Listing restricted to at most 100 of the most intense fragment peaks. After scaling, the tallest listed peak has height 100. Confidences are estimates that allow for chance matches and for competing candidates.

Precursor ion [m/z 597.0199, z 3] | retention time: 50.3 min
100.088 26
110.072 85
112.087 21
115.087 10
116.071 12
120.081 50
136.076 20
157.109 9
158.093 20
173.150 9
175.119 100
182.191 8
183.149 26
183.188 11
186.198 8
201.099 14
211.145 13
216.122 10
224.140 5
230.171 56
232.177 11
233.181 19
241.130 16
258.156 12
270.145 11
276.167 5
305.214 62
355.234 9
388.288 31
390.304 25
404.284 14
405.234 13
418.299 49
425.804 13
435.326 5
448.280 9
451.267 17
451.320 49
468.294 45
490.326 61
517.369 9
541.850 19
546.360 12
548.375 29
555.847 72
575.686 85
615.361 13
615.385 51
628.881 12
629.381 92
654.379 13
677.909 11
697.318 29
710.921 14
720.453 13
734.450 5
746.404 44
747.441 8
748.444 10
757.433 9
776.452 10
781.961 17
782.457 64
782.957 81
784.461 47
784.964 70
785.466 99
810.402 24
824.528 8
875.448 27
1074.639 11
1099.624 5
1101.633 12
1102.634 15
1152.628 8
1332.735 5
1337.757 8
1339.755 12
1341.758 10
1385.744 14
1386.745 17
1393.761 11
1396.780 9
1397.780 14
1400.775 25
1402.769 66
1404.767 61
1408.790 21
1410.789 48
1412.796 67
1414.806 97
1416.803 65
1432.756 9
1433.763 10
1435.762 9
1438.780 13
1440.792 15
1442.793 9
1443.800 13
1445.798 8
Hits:
1. (tmtpro)-LK(tmtpro)EMFPIM(ox)R, 99%
Mods: a TMTpro tag on the N-terminus, a TMTpro tag on K2 and oxidation on M8; Formula: C69[13C]14H139N15[15N]4O19S2; Calculated mass: 1788.0287 Da; Bonds covered: 8 of 8; Order not fixed by the main ion series: none
Ion assignments: 175.119 -> y1 +R; 810.402 -> y6; 418.299 -> b1 +(tmtpro)-L; 425.804 -> b2++ +K(tmtpro); 490.326 -> b3++ +E; 555.847 -> b4++ +M; 629.381 -> b5++ +F; 677.909 -> b6++ +P; 734.450 -> b7++ +I; 157.109 -> y1-H2O; 158.093 -> y1-NH3; 258.156 -> y2-CH4SO; 468.294 -> y4-CH4SO; 615.361 -> y5-CH4SO; 746.404 -> y6-CH4SO; 875.448 -> y7-CH4SO; 390.304 -> a1; 575.686 -> parent-CH4SO+++; 112.087 -> Imm-R-NH3; 120.081 -> Imm-F; 305.214 -> cleaved tag

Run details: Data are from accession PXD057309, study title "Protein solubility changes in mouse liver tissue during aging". Taxonomy: Mus musculus. Recorded for this sample: run type: fraction series; material: liver; fraction: 15. For digestion, trypsin was used. Setup: Orbitrap Exploris 480, HCD.